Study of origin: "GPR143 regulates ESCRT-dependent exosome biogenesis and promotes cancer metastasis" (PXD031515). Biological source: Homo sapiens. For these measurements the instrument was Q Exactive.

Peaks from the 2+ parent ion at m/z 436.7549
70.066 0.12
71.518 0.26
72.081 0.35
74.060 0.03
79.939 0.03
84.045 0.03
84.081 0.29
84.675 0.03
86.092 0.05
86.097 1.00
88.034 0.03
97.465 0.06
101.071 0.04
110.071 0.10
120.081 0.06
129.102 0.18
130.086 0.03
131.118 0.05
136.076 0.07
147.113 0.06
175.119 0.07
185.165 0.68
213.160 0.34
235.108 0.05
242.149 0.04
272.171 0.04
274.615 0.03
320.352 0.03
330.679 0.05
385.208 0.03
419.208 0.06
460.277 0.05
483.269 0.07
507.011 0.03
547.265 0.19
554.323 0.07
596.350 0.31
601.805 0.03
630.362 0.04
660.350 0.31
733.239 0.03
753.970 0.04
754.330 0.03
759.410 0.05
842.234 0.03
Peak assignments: y1 +R (175.119) | y2 +P (272.171) | y3 +M[Oxidation] (419.208) | y4 +Q (547.265) | y5 +L (660.350) | y5 2+ (330.679) | b2 +LV (213.160) | y4-CH4SO (483.269) | y5-CH4SO (596.350) | a2 (185.165) | internal-LQ (242.149) | P immonium (70.066) | V immonium (72.081) | Q-NH3 immonium (84.045) | L/I immonium (86.097) | Q immonium (101.071)
Putative peptide: LVLQM[Oxidation]PR, almost certain, 99%
Modifications: oxidation on M5; Calculated monoisotopic mass: 871.4950 Da; Error: +0.3 ppm; Share of listed intensity explained: 66%; Source protein: Elongator complex protein 1 (ELP1, O95163); Protein positions: 707-713; Species: Homo sapiens; Order not shown by the fragments: L1-V2